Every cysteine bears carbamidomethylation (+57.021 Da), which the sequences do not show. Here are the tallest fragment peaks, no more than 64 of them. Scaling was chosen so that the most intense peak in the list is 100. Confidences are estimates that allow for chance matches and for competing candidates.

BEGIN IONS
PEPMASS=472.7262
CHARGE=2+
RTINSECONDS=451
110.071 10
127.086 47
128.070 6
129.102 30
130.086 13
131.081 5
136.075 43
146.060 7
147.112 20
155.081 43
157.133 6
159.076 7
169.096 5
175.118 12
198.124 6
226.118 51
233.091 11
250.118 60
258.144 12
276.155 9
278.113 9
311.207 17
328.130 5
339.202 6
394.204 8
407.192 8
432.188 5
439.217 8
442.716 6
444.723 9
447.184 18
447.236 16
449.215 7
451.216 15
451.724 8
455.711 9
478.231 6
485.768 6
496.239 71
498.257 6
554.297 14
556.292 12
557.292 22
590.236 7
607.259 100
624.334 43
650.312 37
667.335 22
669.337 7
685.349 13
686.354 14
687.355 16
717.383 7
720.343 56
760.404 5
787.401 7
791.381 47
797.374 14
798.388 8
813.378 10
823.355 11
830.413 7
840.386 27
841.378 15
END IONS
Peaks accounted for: 147.11: y1 +K | 276.16: y2 +E | 439.22: y3 +Y | 496.24: y4 +G | 667.34: y5 +K(+43.01) | 278.11: b2 +NY | 449.22: b3 +K(+43.01) | 129.10: y1-H2O | 130.09: y1-NH3 | 258.14: y2-H2O | 478.23: y4-H2O | 650.31: y5-NH3 | 813.38: y6-NH3 | 407.19: y6-NH3++ | 432.19: b3-NH3 | 250.12: a2 | 136.08: imm Y
Match: NYK(+43.01)GYEK
How sure: probable
Next best: none found
Modifications: carbamylation on K3 | Formula: C42H61N11O14 | Bonds covered: 5 of 6 | Neutral mass: 943.438 Da | Order not fixed by the main ion series: N1-Y2

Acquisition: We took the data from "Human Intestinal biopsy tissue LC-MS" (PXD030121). This one is from Homo sapiens. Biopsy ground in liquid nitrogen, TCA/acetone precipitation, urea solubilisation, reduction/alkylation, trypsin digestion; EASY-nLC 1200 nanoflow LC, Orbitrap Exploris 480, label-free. Conditions of this sample: material: colon biopsy tissue; clinical group: severe ulcerative colitis; treatment: none (no infliximab history). Cleavage enzyme: trypsin. Instrument: Orbitrap Exploris 480, HCD.